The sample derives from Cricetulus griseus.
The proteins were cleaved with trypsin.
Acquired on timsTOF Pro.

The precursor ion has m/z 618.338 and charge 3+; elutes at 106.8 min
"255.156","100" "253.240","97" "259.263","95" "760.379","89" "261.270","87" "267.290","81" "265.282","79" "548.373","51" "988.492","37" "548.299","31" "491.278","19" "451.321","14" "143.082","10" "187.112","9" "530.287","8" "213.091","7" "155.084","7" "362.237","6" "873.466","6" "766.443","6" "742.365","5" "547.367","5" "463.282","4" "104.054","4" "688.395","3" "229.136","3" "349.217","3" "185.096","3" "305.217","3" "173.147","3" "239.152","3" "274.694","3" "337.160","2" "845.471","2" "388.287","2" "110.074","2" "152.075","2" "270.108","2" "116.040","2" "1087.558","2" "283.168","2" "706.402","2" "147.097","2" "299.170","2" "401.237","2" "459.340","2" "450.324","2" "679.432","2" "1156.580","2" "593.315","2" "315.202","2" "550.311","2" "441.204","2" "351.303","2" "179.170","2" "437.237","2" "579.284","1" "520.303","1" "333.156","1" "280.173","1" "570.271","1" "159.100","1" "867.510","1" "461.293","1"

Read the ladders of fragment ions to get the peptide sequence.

Converting the precursor at m/z 618.338 (3+) to neutral mass gives 1851.992 Da.

y ions in order from the C-terminus, measured from water plus a proton (19.018):
y1 451.321: +432.303 = K(+304.21)
y2 548.373: +97.052 = P
y4 766.443: +218.070 = tentatively A + M(+15.99), or M + S, order unknown
Spacing between the final y ion and MH+: 1086.56 = an unassigned stretch

b ions: N-terminus first, starting mass one proton (1.007):
b1 362.237: +361.230 = G with the terminal +304.21
b2 491.278: +129.041 = E
b3 548.299: +57.021 = G
b5 760.379: +212.080 = tentatively D + P, order unknown
b6 873.466: +113.087 = L/I
b7 988.492: +115.026 = D
b8 1087.558: +99.066 = V

These steps get as far as [TMTpro]-GEG[gap 212.080]LDV[gap 218.070]PK[TMTpro], leaving the gaps open. L stands for leucine or isoleucine, which have the same mass.

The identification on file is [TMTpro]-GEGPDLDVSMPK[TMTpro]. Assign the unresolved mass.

Gap 212.080 -> PD (212.080)
Gap 218.070 -> SM (218.073)
Whole peptide: calculated 1851.990 Da, measured 1851.992.

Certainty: 99%
Fragment ions: 760.379 b5, 548.373 y2, 988.492 b7, 548.299 b3, 491.278 b2, 451.321 y1, 530.287 b3-H2O, 362.237 b1, 873.466 b6, 766.443 y4, 742.365 b5-H2O, 463.282 a2, 104.054 imm. M, 305.217 tag ion, 274.694 y2++, 845.471 a6, 270.108 int GPD, 1087.558 b8, 1156.580 b9-H2O, 520.303 a3